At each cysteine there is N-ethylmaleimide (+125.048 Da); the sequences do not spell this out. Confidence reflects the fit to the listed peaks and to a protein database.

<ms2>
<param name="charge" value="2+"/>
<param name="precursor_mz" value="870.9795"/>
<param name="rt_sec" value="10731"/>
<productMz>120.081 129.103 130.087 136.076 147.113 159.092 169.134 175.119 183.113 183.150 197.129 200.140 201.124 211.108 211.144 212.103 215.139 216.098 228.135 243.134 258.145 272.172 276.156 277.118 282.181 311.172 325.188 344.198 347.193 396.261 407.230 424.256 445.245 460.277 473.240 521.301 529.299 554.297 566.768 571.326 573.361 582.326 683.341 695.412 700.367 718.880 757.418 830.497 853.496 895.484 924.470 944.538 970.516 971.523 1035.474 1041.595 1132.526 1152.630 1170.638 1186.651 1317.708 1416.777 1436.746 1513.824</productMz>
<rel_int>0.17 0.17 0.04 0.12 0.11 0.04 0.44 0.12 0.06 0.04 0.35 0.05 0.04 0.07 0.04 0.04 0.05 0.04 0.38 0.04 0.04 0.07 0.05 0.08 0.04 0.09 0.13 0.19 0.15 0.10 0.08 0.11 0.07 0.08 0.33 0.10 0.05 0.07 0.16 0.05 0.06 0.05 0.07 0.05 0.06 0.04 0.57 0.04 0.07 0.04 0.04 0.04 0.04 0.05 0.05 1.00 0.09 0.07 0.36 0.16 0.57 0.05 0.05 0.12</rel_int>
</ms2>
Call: LNPVFEPNGSLLIAEK
Reliability: 0.99
Next best: -
Elemental formula: C80H129N19O24; Calculated monoisotopic mass: 1739.9458 Da; Backbone bonds with an ion: 12 of 15; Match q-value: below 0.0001; Observed mass: 1739.944 Da
Interpreted peaks: y10 (1041.595), y12 (1317.708), y14(2+) (757.418), int. PV-28 (169.134), b2 (228.135), y11 (1170.638), int. PV (197.129), int. PVFE (473.240), int. PVF (344.198), imm. F (120.081), y1-18 (129.103), y3 (347.193), b3 (325.188), y14 (1513.824), y1 (147.113), b4 (424.256), a4 (396.261), y10(2+) (521.301), int. NPV (311.172), b4-17 (407.230), y4 (460.277), int. FE (277.118), y11-18 (1152.630), b5-17 (554.297), b6-17 (683.341), b2-17 (211.108), b6 (700.367), y5 (573.361), int. SL-18 (183.113), int. PNGSLL (582.326), a2 (200.140), b5 (571.326), y13 (1416.777), y2 (276.156), y1-17 (130.087), y8 (830.497), int. NP (212.103), int. SL (201.124), y2-18 (258.145), y9 (944.538)

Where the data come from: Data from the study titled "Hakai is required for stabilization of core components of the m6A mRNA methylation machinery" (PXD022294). The biological material was derived from Drosophila melanogaster. Recorded for this sample: strain: S2R+; material: cells; genotype: control knockdown (lacZ dsRNA). Digestion enzyme: trypsin. Instrument and fragmentation method: Q Exactive Plus, HCD.